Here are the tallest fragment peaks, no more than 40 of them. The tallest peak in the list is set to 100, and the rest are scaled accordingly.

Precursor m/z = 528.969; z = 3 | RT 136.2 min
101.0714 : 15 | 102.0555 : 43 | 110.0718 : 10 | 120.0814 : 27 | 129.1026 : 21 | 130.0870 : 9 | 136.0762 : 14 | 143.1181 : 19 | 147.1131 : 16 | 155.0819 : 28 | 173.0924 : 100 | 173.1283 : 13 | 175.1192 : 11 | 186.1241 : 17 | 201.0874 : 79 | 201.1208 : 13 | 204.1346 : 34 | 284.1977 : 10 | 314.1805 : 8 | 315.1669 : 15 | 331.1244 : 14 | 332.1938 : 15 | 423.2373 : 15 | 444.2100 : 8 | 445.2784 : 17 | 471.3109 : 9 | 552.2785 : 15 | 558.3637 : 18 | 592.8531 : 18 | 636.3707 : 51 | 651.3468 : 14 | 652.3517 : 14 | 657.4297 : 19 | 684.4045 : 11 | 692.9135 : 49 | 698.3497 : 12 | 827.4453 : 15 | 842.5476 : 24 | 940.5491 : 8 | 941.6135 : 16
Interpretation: AELSNEVK[Carbamidomethyl]VLLQGK
Chance of being right: 0.90
Mods: carbamidomethylation on K8
Formula: C69H121N19O23
Calculated monoisotopic mass: 1583.8883 Da
Explained intensity: 73%
Protein's organism: Gallus gallus
Explained peaks: imm Q 101.0714 | imm E 102.0555 | y_1-H2O 129.1026 | y_1-NH3 130.0870 | y_1 147.1131 | a_2 173.0924 | y_2-H2O 186.1241 | b_2 201.0874 | y_2 204.1346 | y_3-H2O 314.1805 | y_3-NH3 315.1669 | int. SNE 331.1244 | y_3 332.1938 | int. ELSN 444.2100 | y_4 445.2784 | y_8^2 471.3109 | y_5 558.3637 | y_10^2 592.8531 | y_11^2 636.3707 | y_6 657.4297 | y_12-NH3^2 684.4045 | y_12^2 692.9135 | y_7 842.5476 | y_8 941.6135

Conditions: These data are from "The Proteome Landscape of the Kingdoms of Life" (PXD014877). Automated in-StageTip (PreOmics iST) lysis, reduction and alkylation at 95 °C, trypsin/LysC digestion; eukaryotic peptides fractionated into 8 high-pH reversed-phase fractions; nanoLC on uPAC micropillar columns, label-free DDA on Q Exactive HF-X. Recorded for this sample: organism: Gallus gallus; fraction: high-pH fraction 7. Proteolytic enzyme: trypsin. Fragmented by HCD.